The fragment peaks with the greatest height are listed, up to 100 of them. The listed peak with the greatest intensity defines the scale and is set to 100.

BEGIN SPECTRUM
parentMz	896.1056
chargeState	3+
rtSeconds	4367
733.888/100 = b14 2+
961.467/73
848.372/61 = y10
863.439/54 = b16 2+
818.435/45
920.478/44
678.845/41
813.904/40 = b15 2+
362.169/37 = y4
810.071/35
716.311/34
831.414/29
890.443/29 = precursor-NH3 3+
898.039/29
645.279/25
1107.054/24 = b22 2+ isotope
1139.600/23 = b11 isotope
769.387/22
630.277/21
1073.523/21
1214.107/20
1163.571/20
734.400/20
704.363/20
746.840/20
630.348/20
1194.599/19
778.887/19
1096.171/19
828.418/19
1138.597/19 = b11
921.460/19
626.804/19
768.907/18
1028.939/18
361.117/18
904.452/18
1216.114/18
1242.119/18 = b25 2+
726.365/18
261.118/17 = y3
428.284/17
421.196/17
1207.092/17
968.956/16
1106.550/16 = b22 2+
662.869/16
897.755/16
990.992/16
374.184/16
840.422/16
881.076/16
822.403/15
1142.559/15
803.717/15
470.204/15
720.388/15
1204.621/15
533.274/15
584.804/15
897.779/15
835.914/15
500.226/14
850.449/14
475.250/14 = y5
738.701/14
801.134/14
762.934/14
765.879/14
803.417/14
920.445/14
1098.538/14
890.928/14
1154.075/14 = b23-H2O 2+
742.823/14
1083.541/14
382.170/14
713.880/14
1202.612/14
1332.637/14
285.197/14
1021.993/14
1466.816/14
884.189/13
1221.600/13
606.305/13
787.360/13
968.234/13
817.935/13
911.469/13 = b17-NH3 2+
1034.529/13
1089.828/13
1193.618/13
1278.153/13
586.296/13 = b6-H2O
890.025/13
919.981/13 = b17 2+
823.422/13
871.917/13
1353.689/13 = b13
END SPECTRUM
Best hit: AAAYNLVQHGITNLC[+57.0215]VIGGDGSLTGAN, 0.90
Modified residues: carbamidomethylation on C15 | Formula: C114H184N34O39S | Mass error: -8.6 ppm | Share of listed intensity explained: 26% | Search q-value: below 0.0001 | From protein: ATP-dependent 6-phosphofructokinase, liver type (PFKL, P17858) | Species: Homo sapiens | Cleavage: one end was not made by the enzyme | Order taken from the database: A1-I11, T12-N13, G18-S22, A26-N27

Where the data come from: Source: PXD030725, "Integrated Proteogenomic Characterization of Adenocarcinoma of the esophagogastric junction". The sample under study is from Homo sapiens. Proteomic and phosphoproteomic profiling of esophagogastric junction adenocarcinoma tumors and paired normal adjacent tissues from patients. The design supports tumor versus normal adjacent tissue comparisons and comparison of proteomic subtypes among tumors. The sample: material: esophagogastric junction tissue. Protease for the digest: trypsin. These spectra were measured on autoflex.